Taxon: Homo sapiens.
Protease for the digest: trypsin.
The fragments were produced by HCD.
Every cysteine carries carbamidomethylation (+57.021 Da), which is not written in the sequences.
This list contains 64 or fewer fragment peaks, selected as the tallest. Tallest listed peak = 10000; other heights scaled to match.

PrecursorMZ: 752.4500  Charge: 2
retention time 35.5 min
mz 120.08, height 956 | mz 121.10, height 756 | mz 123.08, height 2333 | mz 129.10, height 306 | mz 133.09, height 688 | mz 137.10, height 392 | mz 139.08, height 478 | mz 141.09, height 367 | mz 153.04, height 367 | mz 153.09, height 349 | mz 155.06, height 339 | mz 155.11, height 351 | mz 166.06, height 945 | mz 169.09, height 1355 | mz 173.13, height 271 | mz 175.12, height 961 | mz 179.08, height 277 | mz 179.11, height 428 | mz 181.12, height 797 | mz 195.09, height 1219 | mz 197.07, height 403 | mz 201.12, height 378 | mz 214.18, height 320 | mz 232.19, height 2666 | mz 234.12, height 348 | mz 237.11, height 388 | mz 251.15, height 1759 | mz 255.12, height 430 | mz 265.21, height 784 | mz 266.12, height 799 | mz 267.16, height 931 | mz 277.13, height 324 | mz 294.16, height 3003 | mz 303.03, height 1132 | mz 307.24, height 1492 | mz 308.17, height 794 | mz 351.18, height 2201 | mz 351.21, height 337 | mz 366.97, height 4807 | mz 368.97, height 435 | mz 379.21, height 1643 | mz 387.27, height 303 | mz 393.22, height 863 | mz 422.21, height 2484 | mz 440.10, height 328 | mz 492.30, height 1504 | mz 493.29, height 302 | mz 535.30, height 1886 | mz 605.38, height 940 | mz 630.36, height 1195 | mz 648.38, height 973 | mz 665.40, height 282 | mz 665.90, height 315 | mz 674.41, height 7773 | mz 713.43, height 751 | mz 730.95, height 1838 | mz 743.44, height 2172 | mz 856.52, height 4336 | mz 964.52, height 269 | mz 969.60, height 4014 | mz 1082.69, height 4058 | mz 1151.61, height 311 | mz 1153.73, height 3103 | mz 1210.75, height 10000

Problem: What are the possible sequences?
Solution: [Carbamyl]-IHGALLILNELVR
Assignment confidence: 90%
Competing matches: none

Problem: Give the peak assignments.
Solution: y1 = 175.12 | y3 = 387.27 | y5 = 630.36 | y6 = 743.44 | y7 = 856.52 | y8 = 969.60 | y9 = 1082.69 | y10 = 1153.73 | y11 = 1210.75 | y12++ = 674.41 | b2 = 294.16 | b3 = 351.18 | b4 = 422.21 | b5 = 535.30 | b6 = 648.38 | b12++ = 665.40 | y12-NH3++ = 665.90 | a1 = 129.10 | internal-HG = 195.09 | internal-HGA = 266.12 | internal-HGAL = 379.21

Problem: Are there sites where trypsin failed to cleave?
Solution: There are none.

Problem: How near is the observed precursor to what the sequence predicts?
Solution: Against the calculated m/z of 752.4539, the error is -5.2 ppm.

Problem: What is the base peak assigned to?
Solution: Assignment for m/z 1210.75: y11, i.e. the last 11 residues (GALLILNELVR), charge 1+.